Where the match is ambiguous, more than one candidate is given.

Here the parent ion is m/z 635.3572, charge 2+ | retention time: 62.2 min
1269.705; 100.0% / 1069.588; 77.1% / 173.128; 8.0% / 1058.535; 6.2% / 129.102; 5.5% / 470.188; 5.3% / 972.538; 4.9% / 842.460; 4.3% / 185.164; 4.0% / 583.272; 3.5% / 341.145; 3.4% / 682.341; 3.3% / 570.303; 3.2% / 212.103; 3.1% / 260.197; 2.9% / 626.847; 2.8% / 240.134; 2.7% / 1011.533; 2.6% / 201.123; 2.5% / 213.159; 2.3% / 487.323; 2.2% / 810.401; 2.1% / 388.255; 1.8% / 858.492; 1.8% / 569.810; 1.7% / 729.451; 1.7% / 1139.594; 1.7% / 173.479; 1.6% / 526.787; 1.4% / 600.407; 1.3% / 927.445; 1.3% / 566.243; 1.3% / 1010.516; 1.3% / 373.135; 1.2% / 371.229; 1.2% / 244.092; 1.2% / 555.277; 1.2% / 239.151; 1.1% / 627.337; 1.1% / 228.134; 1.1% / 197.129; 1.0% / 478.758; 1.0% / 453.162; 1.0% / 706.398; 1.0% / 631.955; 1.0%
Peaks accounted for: 260.197 (y2), 388.255 (y3), 487.323 (y4), 600.407 (y5), 729.451 (y6), 858.492 (y7), 972.538 (y8), 1069.588 (y9), 201.123 (b2), 1010.516 (b9), 569.810 (b10 2+), 371.229 (y3-NH3), 526.787 (y9-NH3 2+), 173.128 (a2), 626.847 (p-NH3 2+), 1269.705 (p), 341.145 (internal PNE), 373.135 (internal NEE), 470.188 (internal PNEE), 583.272 (internal PNEEI), 682.341 (internal PNEEIV)
Match: SLPNEEIVQKI
Confidence: high, 99%
PTMs: none | Formula: C56H96N14O19 | Monoisotopic mass: 1268.6976 Da | Matched intensity: 81% | Neutral mass: 1268.700 Da

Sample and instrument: The sample comes from Homo sapiens. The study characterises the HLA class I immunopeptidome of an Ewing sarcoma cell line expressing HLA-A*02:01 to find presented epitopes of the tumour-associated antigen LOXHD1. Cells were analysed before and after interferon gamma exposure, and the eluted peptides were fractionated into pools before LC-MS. Recorded for this sample: run type: fraction series; strain: SK-N-MC expressing HLA-A*02:01; material: cells; health: Ewing sarcoma; treatment: untreated; extract: HLA class I peptides (bb7.2 immunoprecipitation); fraction: 10. The spectra come from peptides that were not subjected to protease digestion. Instrument | Orbitrap Fusion.